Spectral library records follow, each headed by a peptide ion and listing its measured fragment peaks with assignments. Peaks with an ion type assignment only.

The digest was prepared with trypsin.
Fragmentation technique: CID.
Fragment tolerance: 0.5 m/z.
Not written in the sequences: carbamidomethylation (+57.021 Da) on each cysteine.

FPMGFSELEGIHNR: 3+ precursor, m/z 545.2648
| 1096.6 | 2 | = b10 13C
| 1095.5 | 4 | = b10
| 1054.6 | 2 | = y9
| 1038.5 | 2 | = b9
| 909.5 | 3 | = b8
| 891.5 | 3 | = b8-H2O
| 839.5 | 2 | = y7 13C
| 838.5 | 4 | = y7
| 797.5 | 2 | = b7 13C
| 796.4 | 6 | = b7
| 744.1 | 36 | = y13 2+
| 726.4 | 4 | = y6 13C
| 725.4 | 14 | = y6
| 695.5 | 98 | = y12 2+
| 673.4 | 3 | = b12 2+
| 650.3 | 2 | = b6-H2O 13C
| 649.4 | 4 | = b6-H2O
| 630.0 | 100 | = y11 2+
| 601.5 | 10 | = y10 2+
| 597.4 | 6 | = y5 13C
| 596.4 | 25 | = y5
| 580.4 | 2 | = b5
| 527.8 | 2 | = y9 2+
| 419.9 | 9 | = y7 2+
| 409.3 | 3 | = y3-NH3
| 358.2 | 2 | = b3-H2O
| 298.7 | 6 | = y5 2+
| 289.3 | 6 | = y2
| 245.1 | 4 | = b2
| 213.7 | 4 | = y3 2+
| 175.1 | 2 | = y1
Probability correct: 99%

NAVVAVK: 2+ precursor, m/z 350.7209
| 587.4 | 2 | = y6 13C
| 586.4 | 9 | = y6
| 516.4 | 11 | = y5 13C
| 515.4 | 100 | = y5
| 417.4 | 5 | = y4 13C
| 416.4 | 61 | = y4
| 384.2 | 2 | = b4
| 268.2 | 11 | = b3-NH3
| 267.2 | 6 | = b3-H2O
| 257.1 | 3 | = a3
| 186.1 | 21 | = b2
| 158.1 | 17 | = a2
| 147.1 | 8 | = y1
| 130.1 | 4 | = y1-NH3
| 129.1 | 4 | = y1-H2O
Probability correct: 99%